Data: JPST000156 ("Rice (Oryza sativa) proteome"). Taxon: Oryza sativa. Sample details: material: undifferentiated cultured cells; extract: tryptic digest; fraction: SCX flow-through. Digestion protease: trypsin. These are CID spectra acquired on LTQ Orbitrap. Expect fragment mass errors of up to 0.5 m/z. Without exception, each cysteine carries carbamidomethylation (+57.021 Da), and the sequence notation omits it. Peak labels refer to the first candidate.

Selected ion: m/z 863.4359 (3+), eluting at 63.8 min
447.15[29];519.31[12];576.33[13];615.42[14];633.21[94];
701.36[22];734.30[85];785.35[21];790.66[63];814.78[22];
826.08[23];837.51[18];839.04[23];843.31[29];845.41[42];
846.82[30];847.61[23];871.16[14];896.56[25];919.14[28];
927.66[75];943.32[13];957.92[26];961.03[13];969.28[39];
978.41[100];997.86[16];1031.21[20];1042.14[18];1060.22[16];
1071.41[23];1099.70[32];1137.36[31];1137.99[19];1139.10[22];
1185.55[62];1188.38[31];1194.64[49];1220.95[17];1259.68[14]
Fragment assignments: 447.15 (y4) | 576.33 (y5 +E) | 633.21 (y6 +G) | 734.30 (y7 +T) | 701.36 (y14++) | 846.82 (y17++ +YGA) | 1137.36 (y23++) | 1194.64 (y24++ +N) | 1188.38 (b12) | 1259.68 (b13 +A) | 814.78 (b17++) | 927.66 (b19++ +IL) | 978.41 (b20++ +T) | 1071.41 (b22++ +GE) | 943.32 (y9-NH3) | 837.51 (y17-H2O++) | 957.92 (y20-H2O++) | 919.14 (b19-H2O++)
Candidate: SINPDEAVAYGAAVQAAILTGEGNEK - high, 99%
Formula: C111H178N30O41
Calculated mass: 2587.2766 Da
Precursor error: +3.6 ppm
Intensity explained: 56%
Protein match: Os03g0276500 protein (Os03g0276500, A3AGK4)
Residues: 368-393
Measured neutral mass: 2587.286 Da
Order not shown by the fragments: S1-I2, P4-A9, Y10-A12, V14-A17, G23-K26